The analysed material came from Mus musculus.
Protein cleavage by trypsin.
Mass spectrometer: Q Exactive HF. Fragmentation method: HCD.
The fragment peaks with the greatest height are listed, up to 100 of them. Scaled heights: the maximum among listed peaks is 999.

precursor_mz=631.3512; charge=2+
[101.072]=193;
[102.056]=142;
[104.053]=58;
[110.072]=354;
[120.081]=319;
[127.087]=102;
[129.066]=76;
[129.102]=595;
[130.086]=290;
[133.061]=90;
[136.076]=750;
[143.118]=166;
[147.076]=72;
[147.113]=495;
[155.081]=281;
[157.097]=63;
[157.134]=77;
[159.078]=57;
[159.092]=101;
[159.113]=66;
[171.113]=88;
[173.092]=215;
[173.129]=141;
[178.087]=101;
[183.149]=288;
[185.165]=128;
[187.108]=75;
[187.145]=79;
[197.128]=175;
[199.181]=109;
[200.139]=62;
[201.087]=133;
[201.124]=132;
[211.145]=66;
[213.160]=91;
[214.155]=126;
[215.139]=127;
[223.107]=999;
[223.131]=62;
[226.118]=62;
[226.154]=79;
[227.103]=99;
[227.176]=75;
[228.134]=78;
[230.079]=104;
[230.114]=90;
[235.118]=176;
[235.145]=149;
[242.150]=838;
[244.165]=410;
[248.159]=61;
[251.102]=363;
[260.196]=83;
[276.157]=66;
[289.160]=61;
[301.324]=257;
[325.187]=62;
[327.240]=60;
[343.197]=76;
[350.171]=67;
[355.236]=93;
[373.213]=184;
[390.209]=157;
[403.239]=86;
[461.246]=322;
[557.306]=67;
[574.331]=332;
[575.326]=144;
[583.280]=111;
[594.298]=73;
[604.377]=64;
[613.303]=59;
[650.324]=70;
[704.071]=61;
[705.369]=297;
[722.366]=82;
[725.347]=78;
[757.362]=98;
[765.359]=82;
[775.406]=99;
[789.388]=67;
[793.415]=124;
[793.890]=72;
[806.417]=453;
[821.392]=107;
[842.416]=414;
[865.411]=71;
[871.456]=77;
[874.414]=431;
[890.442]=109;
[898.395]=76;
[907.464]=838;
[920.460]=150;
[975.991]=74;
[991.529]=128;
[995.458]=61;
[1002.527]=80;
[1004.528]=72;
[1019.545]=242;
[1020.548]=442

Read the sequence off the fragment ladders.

For the precursor at m/z 631.3512 in charge state 2+, the neutral mass is 1260.688 Da.

We read the y series from the C-terminus, starting from water plus a proton (19.018):
y1 133.061: +114.043 = N
y2 289.160: +156.099 = R
y3 390.209: +101.049 = T
y4 461.246: +71.037 = A
y5 574.331: +113.085 = L/I
y6 705.369: +131.038 = M
y7 806.417: +101.048 = T
y8 907.464: +101.047 = T
y9 1020.548: +113.084 = L/I
MH+ - last y ion: 241.15 = a gap consistent with L/I + Q

The b-ion series, read from the N-terminus, with a start of 1.007 (one proton):
b? 129.066: +128.059 = a gap consistent with Q, or A + G
b? 242.150: +113.084 = L/I
b? 355.236: +113.086 = L/I

These steps get as far as [128.059 Da]LLTTMLATRN, leaving the gaps open. Any L could be I.

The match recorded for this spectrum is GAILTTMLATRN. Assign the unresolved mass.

- GA: calculated 128.059, observed 128.059
Total: 1260.686 Da calculated, 1260.688 Da from the precursor.

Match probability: 0.99
Ions assigned: 242.150 -> b3 | 907.464 -> y8 | 806.417 -> y7 | 1020.548 -> y9 | 574.331 -> y5 | 461.246 -> y4 | 705.369 -> y6 | 101.072 -> a2 | 390.209 -> y3 | 214.155 -> a3 | 890.442 -> y8-NH3 | 355.236 -> b4 | 133.061 -> y1 | 129.066 -> b2 | 557.306 -> y5-NH3 | 789.388 -> y7-NH3 | 289.160 -> y2 | 327.240 -> a4 | 104.053 -> imm M